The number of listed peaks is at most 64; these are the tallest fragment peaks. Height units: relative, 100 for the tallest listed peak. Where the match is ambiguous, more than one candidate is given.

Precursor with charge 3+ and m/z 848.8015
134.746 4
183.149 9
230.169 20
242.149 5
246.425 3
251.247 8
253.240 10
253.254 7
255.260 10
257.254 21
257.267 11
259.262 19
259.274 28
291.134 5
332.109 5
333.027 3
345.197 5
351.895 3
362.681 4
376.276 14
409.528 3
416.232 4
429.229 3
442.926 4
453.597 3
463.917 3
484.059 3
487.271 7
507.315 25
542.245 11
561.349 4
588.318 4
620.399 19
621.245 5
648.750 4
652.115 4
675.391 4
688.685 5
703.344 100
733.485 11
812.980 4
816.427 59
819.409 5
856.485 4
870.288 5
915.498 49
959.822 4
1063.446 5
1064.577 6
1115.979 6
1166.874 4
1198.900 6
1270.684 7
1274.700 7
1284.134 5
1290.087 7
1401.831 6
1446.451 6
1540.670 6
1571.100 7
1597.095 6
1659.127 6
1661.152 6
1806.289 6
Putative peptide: (tmt)-DAATDLVIQNPLTDDIIMK(tmt) 99%
Calculated monoisotopic mass: 2543.3922 Da; Cleavages seen: 13 of 18; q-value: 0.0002; Species: Mytilus galloprovincialis; Observed mass: 2543.383 Da; Residues whose order the peaks leave open: I8-N10, P11-L12, T13-D15
Ions assigned: 376.276 [y1 +K(tmt)], 507.315 [y2 +M], 620.399 [y3 +I], 733.485 [y4 +I], 1064.577 [y7 +TDD], 345.197 [b1 +(tmt)-D], 416.232 [b2 +A], 487.271 [b3 +A], 588.318 [b4 +T], 703.344 [b5 +D], 816.427 [b6 +L], 915.498 [b7 +V], 1270.684 [b10 +IQN], 856.485 [y13-NH3++], 242.149 [IQ internal], 332.109 [TDD internal], 542.245 [PLTDD internal], 230.169 [whole tag]

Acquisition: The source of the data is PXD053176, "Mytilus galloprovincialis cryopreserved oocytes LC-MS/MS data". Organism of origin: Mytilus galloprovincialis. Sample conditions: material: oocytes; multiplexed conditions: seawater control, DMSO 1.5 M, ethylene glycol 1.5 M, each cryoprotectant with flash freezing or monitored slow freezing; fraction: 5. Proteins were subjected to digestion with trypsin. Data were collected on LTQ Orbitrap Elite.